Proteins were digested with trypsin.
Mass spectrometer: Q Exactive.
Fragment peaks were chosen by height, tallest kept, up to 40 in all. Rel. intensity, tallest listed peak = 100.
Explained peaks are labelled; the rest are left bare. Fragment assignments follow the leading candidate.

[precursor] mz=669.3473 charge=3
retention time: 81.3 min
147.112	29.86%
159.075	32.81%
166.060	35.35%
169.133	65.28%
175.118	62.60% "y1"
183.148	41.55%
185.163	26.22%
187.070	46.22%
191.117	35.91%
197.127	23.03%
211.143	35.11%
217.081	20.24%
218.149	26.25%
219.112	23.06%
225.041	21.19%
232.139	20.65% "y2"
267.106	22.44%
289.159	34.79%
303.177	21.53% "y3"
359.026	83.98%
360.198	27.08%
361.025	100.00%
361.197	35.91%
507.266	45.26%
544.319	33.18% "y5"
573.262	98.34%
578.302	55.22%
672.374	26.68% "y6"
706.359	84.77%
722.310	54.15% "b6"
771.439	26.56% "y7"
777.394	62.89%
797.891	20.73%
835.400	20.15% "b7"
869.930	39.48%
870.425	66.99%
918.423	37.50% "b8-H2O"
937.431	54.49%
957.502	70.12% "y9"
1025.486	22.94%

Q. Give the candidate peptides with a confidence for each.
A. SRDFTDLTIGEVQQIAGR (near certain, 99%)
Further peaks fit a co-eluting peptide: GESEFAVMSQC[Carbamidomethyl]AGAAFGGAR, charge 3, m/z 668.29; its peaks: 187.07 -> b2, 360.20 -> y4, 507.27 -> y5, 578.30 -> y6, 706.36 -> y8, 777.39 -> y9, 937.43 -> y10